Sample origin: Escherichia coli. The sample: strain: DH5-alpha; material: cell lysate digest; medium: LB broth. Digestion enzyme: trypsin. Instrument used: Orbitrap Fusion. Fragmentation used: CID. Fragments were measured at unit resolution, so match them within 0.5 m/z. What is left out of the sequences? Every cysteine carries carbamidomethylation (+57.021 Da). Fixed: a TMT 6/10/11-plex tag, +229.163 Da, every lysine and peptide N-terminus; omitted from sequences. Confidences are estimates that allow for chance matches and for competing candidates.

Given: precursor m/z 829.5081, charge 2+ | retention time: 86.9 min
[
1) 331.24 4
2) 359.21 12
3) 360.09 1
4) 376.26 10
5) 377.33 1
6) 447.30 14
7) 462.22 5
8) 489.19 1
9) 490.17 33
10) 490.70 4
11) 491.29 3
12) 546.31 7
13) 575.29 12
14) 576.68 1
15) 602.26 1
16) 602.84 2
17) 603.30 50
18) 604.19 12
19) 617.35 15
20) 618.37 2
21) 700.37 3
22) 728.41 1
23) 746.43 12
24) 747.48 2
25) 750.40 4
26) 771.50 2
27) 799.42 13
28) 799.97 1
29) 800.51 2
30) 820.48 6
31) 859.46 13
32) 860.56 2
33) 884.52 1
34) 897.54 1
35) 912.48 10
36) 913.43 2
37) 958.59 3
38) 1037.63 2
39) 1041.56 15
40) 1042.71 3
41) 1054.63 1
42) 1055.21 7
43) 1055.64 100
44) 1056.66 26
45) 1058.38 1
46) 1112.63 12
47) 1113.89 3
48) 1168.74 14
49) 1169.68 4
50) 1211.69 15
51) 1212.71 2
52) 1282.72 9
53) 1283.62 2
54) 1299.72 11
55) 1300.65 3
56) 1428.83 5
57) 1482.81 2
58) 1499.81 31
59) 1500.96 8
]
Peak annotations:
| m/z | ion |
|---|---|
| 1055.64 | y8 |
| 603.30 | b3 |
| 490.17 | b2 |
| 1056.66 | y8 iso1 |
| 617.35 | y4 |
| 1041.56 | b7 |
| 1211.69 | b9 |
| 1168.74 | y9 |
| 447.30 | y2 |
| 799.42 | b5 |
| 859.46 | y6 |
| 1112.63 | b8 |
| 359.21 | b1 |
| 575.29 | a3 |
| 746.43 | y5 |
| 604.19 | b3 iso1 |
| 1299.72 | y10 |
| 376.26 | y1 |
| 912.48 | b6 |
| 1282.72 | b10 |
| 546.31 | y3 |
| 820.48 | p-H2O++ |
| 462.22 | a2 |
| 331.24 | a1 |
| 1169.68 | y9 iso1 |
| 1300.65 | y10 iso1 |
| 1042.71 | b7 iso1 |
| 958.59 | y7 |
| 700.37 | b4 |
| 618.37 | y4 iso1 |
| 771.50 | a5 |
| 913.43 | b6 iso1 |
| 1283.62 | b10 iso1 |
| 1212.71 | b9 iso1 |
| 1037.63 | y8-H2O |
| 747.48 | y5 iso1 |
| 860.56 | y6 iso1 |
| 728.41 | y5-H2O |
| 377.33 | y1 iso1 |
| 360.09 | b1 iso1 |
First choice: EMLPVLEAVAK
Reliability: near certain, 99%
Theoretical neutral mass: 1656.9890 Da; Explained intensity: 85%; Bonds covered: 10 of 10; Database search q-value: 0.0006; From protein: Chaperonin GroEL (groEL, P0A6F7); Organism: Escherichia coli; Measured neutral mass: 1657.002 Da; Order not fixed by the main ion series: none